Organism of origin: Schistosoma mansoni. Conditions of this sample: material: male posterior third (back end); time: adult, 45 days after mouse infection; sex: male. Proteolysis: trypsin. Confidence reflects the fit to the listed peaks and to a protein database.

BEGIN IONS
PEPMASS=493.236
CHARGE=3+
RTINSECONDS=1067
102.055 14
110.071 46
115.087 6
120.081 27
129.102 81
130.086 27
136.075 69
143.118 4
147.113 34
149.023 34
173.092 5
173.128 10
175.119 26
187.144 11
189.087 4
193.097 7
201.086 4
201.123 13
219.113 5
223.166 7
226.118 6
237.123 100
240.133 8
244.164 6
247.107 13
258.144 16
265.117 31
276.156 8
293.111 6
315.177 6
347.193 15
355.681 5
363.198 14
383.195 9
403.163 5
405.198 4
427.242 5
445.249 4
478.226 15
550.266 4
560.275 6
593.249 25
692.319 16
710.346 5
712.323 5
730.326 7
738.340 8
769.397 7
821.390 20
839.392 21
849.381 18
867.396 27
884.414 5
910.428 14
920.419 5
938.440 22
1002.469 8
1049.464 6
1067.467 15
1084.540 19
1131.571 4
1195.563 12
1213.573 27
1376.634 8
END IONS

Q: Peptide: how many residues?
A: A total of 12 residues.

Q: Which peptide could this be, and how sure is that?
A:
1) TYESLDREHAEK	99%

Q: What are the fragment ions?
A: [(147.113, "y1"), (276.156, "y2"), (347.193, "y3"), (769.397, "y6"), (884.414, "y7"), (1084.540, "y9"), (1213.573, "y10"), (405.198, "y10³⁺"), (1376.634, "y11"), (265.117, "b2"), (129.102, "y1-H2O"), (130.086, "y1-NH3"), (258.144, "y2-H2O"), (867.396, "y7-NH3"), (1195.563, "y10-H2O"), (247.107, "b2-H2O"), (237.123, "a2"), (173.092, "int. AE-CO"), (173.128, "int. SL-CO"), (201.086, "int. AE"), (201.123, "int. SL"), (293.111, "int. YE"), (102.055, "imm E"), (110.071, "imm H"), (136.075, "imm Y")]